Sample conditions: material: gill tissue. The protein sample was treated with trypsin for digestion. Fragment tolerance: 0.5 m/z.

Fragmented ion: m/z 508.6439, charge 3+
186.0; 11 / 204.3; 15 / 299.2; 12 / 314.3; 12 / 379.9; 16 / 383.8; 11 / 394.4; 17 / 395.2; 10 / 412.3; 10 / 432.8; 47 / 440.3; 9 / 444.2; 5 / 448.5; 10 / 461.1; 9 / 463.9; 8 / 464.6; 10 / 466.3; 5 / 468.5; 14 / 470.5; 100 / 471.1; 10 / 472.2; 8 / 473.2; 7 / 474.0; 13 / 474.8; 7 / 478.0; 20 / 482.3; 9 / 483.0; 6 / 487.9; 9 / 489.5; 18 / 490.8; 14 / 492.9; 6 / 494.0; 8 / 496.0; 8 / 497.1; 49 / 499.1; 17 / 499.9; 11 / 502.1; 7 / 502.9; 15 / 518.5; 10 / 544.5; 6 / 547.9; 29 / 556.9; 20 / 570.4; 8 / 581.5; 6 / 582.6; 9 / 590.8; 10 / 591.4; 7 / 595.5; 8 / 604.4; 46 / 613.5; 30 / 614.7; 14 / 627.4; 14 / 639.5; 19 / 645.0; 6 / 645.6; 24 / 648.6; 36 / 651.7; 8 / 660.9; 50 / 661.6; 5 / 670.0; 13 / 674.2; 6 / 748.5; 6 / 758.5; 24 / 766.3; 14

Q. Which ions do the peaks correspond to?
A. 204.3 y2 +GK, 544.5 y5 +NLL, 645.6 y6 +T, 758.5 y7 +L, 379.9 y7++, 478.0 y9++ +PV, 556.9 y11++ +GT, 613.5 y12++ +I, 670.0 y13++ +I, 186.0 b2 +AN, 299.2 b3 +I, 412.3 b4 +I, 570.4 b6 +GT, 383.8 b8++ +PV, 440.3 b9++ +L, 490.8 b10++ +T, 604.4 b12++ +NL, 660.9 b13++ +L, 627.4 y6-H2O, 748.5 b8-H2O, 595.5 b12-H2O++, 547.9 b11++ or y11-H2O++, 502.9 p-H2O+++

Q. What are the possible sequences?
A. ANIIGTPVLTNLLGK
Certainty: 99%

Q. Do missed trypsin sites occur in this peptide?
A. Zero.

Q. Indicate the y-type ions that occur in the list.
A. y2, y5, y6, y7, y9, y11, y12 and y13.

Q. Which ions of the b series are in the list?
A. b2, b3, b4, b6, b8, b9, b10, b12 and b13.

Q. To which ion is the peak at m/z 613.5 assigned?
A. Ion y12++ is the peak at m/z 613.5: the last 12 residues (IGTPVLTNLLGK), charge 2+.